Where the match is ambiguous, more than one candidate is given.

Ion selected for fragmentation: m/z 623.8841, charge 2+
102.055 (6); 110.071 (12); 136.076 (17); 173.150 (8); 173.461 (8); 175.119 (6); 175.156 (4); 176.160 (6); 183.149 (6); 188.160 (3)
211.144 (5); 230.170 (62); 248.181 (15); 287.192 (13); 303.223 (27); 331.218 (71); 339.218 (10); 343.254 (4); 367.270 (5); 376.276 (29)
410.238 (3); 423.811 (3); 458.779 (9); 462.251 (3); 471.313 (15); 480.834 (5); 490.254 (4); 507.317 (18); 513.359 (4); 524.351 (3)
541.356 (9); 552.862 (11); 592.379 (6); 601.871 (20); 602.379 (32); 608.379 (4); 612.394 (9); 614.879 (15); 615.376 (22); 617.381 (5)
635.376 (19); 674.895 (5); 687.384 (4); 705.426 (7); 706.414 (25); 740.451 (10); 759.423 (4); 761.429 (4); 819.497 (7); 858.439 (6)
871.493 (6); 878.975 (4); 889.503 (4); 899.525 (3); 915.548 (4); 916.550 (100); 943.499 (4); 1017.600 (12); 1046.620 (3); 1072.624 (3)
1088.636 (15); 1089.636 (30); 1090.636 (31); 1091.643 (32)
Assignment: (tmt)-TPLAQMK(tmt), 0.99
Calculated monoisotopic mass: 1245.7521 Da
Mass error: +1.3 ppm
Explained intensity: 53%
Bond coverage: 6 of 6
Source protein: Cilia- and flagella-associated protein 44 (CFAP44, Q96MT7)
Taxon: Homo sapiens
Residues the ladder does not order: none
Peak annotations: 376.276 = y1+ +K(tmt) | 507.317 = y2+ +M | 635.376 = y3+ +Q | 706.414 = y4+ +A | 819.497 = y5+ +L | 916.550 = y6+ +P | 458.779 = y6++ | 331.218 = b1+ +(tmt)-T | 541.356 = b3+ +PL | 612.394 = b4+ +A | 740.451 = b5+ +Q | 871.493 = b6+ +M | 899.525 = y6-NH3+ | 303.223 = a1+ | 513.359 = a3+ | 614.879 = precursor-H2O++ | 615.376 = precursor-NH3++ | 183.149 = internal-PL-CO | 211.144 = internal-PL | 410.238 = internal-PLAQ | 230.170 = tag ion

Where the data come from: This one is from Homo sapiens. Sample details: material: sperm from semen; clinical group: normal. The digestion used trypsin. Fragmentation: HCD; instrument: Orbitrap Fusion.